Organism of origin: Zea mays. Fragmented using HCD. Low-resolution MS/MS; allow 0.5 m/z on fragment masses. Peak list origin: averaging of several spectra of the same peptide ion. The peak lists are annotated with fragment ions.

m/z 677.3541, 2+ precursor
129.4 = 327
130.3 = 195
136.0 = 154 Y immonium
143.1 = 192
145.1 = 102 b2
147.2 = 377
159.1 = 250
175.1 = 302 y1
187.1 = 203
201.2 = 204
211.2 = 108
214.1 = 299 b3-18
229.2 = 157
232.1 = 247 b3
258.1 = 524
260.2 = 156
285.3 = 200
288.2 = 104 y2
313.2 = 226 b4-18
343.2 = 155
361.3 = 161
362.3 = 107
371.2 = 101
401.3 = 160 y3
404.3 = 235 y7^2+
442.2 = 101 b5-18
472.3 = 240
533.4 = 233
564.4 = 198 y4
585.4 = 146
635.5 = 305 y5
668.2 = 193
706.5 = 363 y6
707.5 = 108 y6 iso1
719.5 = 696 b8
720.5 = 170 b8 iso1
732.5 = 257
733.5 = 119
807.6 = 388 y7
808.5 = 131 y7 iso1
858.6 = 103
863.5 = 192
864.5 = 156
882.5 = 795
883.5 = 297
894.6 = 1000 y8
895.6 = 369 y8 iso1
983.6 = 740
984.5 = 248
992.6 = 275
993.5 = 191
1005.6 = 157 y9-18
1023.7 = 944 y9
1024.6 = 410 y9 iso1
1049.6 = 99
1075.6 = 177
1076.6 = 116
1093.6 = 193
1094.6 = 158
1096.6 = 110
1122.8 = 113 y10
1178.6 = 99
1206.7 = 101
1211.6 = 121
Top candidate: SGSVESTAAYIIR (confidence 99%)
Modifications: none; Elemental formula: C58H96N16O21; Theoretical neutral mass: 1352.6936 Da